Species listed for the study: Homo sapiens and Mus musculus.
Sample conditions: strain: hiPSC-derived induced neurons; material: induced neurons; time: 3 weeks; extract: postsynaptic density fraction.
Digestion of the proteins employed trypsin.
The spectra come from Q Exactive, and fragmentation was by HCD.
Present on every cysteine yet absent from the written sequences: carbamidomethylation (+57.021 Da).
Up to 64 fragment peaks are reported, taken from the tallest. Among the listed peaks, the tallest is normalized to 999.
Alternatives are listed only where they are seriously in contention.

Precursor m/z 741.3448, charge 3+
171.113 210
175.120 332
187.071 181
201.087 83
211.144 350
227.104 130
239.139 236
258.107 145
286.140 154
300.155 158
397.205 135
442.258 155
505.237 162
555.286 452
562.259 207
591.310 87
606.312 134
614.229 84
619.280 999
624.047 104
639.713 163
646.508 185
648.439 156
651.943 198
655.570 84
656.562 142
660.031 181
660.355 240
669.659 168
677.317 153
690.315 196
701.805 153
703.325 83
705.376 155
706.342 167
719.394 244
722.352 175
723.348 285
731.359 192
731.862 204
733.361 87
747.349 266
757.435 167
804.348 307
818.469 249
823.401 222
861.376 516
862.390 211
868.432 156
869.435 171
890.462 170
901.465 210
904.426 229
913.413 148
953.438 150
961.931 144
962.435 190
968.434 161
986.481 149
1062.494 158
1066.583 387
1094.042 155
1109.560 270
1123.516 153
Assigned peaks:
171.113	b2+
175.120	y1+
300.155	b3+
397.205	b4+
505.237	y5+
562.259	y6+
591.310	b6+
619.280	y7+
690.315	y8+
804.348	y10+
861.376	y11+
890.462	b9+
913.413	y23++
961.931	y24++
962.435	y24++ iso1
986.481	b11-H2O+
ID: LGEPPPLGEGGGGGGEGGGAGGGSGER
P(correct): 99%
Modified residues: none
Elemental formula: C89H140N30O37
Error: +5.8 ppm
Bond coverage: 12 of 26
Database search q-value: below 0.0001
Protein: Microtubule cross-linking factor 3 (MTCL3, Q5TF21)
Taxon: Homo sapiens
Observed mass: 2221.013 Da